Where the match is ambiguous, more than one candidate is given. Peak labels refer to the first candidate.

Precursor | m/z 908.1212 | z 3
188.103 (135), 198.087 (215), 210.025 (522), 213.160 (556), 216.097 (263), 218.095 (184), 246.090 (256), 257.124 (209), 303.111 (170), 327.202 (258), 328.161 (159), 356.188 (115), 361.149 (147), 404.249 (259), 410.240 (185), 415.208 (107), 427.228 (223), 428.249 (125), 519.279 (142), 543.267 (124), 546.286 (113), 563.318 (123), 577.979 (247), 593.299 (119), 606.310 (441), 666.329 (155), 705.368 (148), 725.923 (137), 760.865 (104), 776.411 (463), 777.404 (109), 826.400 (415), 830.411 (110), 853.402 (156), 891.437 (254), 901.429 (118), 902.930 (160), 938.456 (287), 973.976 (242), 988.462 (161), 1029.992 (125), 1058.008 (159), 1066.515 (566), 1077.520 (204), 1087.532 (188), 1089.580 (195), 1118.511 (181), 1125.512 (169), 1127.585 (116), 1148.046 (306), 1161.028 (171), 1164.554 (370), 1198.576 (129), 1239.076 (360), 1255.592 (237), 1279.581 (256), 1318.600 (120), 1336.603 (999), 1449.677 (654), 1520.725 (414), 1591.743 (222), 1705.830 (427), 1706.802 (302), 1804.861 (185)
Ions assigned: 404.249 -> y3, 519.279 -> y4, 606.310 -> y5, 705.368 -> y6, 776.411 -> y7, 891.437 -> y8, 1077.520 -> y9, 1164.554 -> y10, 1279.581 -> y11, 1336.603 -> y12, 1449.677 -> y13, 1520.725 -> y14, 760.865 -> y14²⁺, 1591.743 -> y15, 853.402 -> y16²⁺, 1804.861 -> y17, 902.930 -> y17²⁺, 938.456 -> y18²⁺, 973.976 -> y19²⁺, 1066.515 -> y21²⁺, 1148.046 -> y22²⁺, 1198.576 -> y23²⁺, 1255.592 -> y24²⁺, 213.160 -> b2, 327.202 -> b3, 428.249 -> b4, 1318.600 -> y12-H2O, 1058.008 -> y21-NH3²⁺, 410.240 -> b4-H2O, 830.411 -> b8-NH3, 901.429 -> b9-NH3, 188.103 -> internal NT-CO, 198.087 -> internal NT-H2O, 216.097 -> internal NT, 257.124 -> internal GQA, 328.161 -> internal GQAA
Proposed peptide: LVNTYGQAAVNAALGDSWDAVSDKEK
Certainty: 0.90
Could also be: nothing close
Modified residues: none | Molecular formula: C118H184N32O42 | Monoisotopic mass: 2721.3246 Da | Intensity explained: 63% | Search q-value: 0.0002 | Measured neutral mass: 2721.342 Da | Residues whose order the peaks leave open: L1-V2, G6-Q7, K24-K26
Likely interfering peptide: NMGVAPRFDVWNESYEPWQHMK [z=3] - 246.090 -> b2, 303.111 -> b3, 415.208 -> y3, 543.267 -> y4, 826.400 -> y6, 988.462 -> b9, 1087.532 -> b10, 1118.511 -> y8

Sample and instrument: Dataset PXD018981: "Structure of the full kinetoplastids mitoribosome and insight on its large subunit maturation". The study's record names Leishmania tarentolae and Trypanosoma cruzi cruzi. Proteins were cut into peptides with trypsin. Mass spectrometer used: Q Exactive.